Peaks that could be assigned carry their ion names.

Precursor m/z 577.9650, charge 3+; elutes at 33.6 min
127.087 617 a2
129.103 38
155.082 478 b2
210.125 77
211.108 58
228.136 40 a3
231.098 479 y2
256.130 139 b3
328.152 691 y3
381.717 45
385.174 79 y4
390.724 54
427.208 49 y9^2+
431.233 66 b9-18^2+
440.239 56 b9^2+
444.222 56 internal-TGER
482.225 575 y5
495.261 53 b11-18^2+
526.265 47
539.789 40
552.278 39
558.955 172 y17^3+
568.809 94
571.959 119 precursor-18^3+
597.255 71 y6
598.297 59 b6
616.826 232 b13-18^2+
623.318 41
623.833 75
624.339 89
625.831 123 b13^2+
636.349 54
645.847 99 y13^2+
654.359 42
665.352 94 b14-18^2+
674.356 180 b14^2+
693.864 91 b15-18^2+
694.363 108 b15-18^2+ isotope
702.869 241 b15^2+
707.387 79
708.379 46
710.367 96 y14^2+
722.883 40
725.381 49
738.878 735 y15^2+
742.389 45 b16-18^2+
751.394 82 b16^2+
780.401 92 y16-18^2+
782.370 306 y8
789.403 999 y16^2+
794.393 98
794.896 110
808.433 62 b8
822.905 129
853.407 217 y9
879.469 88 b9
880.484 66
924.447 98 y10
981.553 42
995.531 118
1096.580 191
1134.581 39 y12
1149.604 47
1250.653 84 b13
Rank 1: GPTGERPLAAGKDPGPPD [secure, 99%]
Formula: C74H118N22O26 | Calculated monoisotopic mass: 1730.8588 Da | Precursor error: +8.3 ppm | Explained intensity: 81% | Source protein: Myosin light chain kinase 2, skeletal/cardiac muscle (MYLK2, Q9H1R3) | Species: Homo sapiens | Precursor neutral mass: 1730.873 Da | Order not shown by the fragments: P7-L8, G11-K12, P17-D18

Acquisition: Organism(s): Homo sapiens. Precursor fragmentation: HCD.